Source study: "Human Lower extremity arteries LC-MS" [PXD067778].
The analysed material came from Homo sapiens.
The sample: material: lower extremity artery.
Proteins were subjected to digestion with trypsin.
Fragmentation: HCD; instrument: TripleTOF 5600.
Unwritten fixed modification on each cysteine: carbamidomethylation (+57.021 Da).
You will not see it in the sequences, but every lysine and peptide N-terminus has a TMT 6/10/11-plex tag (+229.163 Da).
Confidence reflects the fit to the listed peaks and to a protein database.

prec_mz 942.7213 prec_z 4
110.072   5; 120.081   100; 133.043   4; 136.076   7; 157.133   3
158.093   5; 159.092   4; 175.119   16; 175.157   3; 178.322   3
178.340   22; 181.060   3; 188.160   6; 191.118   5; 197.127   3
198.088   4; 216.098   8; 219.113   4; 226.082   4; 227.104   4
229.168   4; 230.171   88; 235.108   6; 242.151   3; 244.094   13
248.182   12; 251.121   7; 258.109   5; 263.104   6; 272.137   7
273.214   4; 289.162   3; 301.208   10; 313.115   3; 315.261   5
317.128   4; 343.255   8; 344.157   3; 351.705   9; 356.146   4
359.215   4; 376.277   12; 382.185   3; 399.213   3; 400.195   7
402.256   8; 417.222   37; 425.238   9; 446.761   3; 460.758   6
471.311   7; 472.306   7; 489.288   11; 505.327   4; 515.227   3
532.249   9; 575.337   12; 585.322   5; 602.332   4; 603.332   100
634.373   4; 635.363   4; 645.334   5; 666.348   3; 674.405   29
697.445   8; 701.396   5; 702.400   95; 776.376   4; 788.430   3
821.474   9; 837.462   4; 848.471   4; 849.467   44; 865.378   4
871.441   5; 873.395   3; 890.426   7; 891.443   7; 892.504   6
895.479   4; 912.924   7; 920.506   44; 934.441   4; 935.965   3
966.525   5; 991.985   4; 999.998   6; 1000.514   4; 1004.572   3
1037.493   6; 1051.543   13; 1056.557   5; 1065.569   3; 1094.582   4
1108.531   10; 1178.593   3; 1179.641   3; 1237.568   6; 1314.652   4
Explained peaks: 175.119 (y1), 289.162 (y2), 417.222 (y3), 532.249 (y4), 645.334 (y5), 776.376 (y6), 890.426 (y7), 1037.493 (y8), 1108.531 (y9), 1237.568 (y10), 871.441 (y12^2), 935.965 (y13^2), 999.998 (y14^2), 301.208 (b1), 402.256 (b2), 489.288 (b3), 603.332 (b4), 702.400 (b5), 849.467 (b6), 920.506 (b7), 1051.543 (b8), 158.093 (y1-NH3), 272.137 (y2-NH3), 399.213 (y3-H2O), 400.195 (y3-NH3), 515.227 (y4-NH3), 873.395 (y7-NH3), 585.322 (b4-H2O), 273.214 (a1), 575.337 (a4), 674.405 (a5), 821.474 (a6), 191.118 (int. FA-CO), 198.088 (int. QS-H2O), 216.098 (int. QS), 219.113 (int. FA), 235.108 (int. FD-CO), 242.151 (int. QI), 244.094 (int. DQ), 258.109 (int. QE), 263.104 (int. FD), 344.157 (int. QSQ), 120.081 (immonium F), 230.171 (cleaved tag)
Likeliest peptide: ATSNVFAMFDQSQIQEFKEAFNMIDQNR (confidence 99%)
Modified residues: only the fixed ones
Monoisotopic mass: 3766.8489 Da
Mass error: +1.9 ppm
Explained intensity: 73%
Bonds covered: 21 of 27